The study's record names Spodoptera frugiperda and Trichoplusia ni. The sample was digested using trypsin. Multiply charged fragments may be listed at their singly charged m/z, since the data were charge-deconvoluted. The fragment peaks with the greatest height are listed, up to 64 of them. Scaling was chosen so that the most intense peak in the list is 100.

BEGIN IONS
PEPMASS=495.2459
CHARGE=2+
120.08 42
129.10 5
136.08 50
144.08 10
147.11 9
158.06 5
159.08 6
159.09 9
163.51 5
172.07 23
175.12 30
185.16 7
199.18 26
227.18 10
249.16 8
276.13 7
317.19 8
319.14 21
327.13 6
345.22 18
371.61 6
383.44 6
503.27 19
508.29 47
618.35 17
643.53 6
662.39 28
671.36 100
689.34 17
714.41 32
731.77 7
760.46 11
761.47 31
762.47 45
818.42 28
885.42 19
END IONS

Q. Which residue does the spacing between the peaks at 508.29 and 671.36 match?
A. The gap comes to 163.07. The residue that fits is tyrosine (Y), residue mass 163.06.

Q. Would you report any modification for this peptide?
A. None to report.

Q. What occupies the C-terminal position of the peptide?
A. Arginine (R)

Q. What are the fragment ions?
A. imm F at 120.08; imm Y at 136.08; a2+ at 144.08; b2+ at 172.07; y1+ at 175.12; b3+ at 319.14; internal YY at 327.13; y3+ at 345.22; y4+ at 508.29; y5+ at 671.36; y6+ at 818.42

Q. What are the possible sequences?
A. NGFYYLGR (0.99)

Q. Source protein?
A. Baculoviral IAP repeat-containing protein 3 isoform X1 (LOC118281748, A0A9R0DKV0, Spodoptera frugiperda), residues 127 to 134; it is shared, with other genes numbering 3.

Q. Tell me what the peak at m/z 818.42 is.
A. m/z 818.42 is assigned as y6+, that is, the last 6 residues (FYYLGR), charge 1+.

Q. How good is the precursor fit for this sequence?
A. The expected m/z is 495.2456, making the error +0.6 ppm.

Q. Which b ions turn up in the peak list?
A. b2 and b3.